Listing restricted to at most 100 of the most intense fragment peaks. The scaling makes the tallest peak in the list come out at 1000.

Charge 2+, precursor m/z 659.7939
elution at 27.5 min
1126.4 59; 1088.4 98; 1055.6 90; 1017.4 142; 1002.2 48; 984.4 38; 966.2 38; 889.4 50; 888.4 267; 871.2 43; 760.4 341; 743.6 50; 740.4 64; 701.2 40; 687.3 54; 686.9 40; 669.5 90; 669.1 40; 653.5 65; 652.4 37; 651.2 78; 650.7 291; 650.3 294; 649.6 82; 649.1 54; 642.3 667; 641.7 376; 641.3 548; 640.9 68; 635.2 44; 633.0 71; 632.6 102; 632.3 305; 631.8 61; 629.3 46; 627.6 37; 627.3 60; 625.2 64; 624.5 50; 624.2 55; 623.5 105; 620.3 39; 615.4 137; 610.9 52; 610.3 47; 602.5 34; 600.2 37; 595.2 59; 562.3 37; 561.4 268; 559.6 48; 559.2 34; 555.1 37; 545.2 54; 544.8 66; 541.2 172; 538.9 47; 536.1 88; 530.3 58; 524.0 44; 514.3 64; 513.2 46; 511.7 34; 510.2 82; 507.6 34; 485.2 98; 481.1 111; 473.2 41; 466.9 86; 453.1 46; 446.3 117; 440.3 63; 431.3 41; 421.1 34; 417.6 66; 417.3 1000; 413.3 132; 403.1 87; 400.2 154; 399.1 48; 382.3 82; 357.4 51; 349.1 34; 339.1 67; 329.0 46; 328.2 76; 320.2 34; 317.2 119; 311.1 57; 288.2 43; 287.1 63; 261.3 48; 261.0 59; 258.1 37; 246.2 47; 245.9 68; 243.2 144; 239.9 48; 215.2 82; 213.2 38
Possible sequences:
* ETAEQQADEAAR (confidence 0.99)
Mods: none | Theoretical neutral mass: 1317.5797 Da | Protein: UBA domain-containing protein (AB1Y20_004018, A0AB34J691) | Location: 267-278 | Organism: Prymnesium parvum
Annotated peaks:
213.2,b2-H2O
246.2,y2
317.2,y3
403.1,a4
413.3,b4-H2O
431.3,b4
446.3,y4
541.2,b5-H2O
559.2,b5
561.4,y5
562.3,y5 isotope
632.3,y6
650.7,precursor-H2O 2+
687.3,b6
760.4,y7
888.4,y8
889.4,y8 isotope
984.4,b9-H2O
1017.4,y9
1055.6,b10-H2O
1088.4,y10
1126.4,b11-H2O

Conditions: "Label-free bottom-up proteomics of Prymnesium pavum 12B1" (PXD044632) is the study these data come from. The origin of the sample is Prymnesium parvum. Proteolysis: trypsin. Instrument and fragmentation method: Orbitrap Fusion, CID. Expect fragment mass errors of up to 0.5 m/z.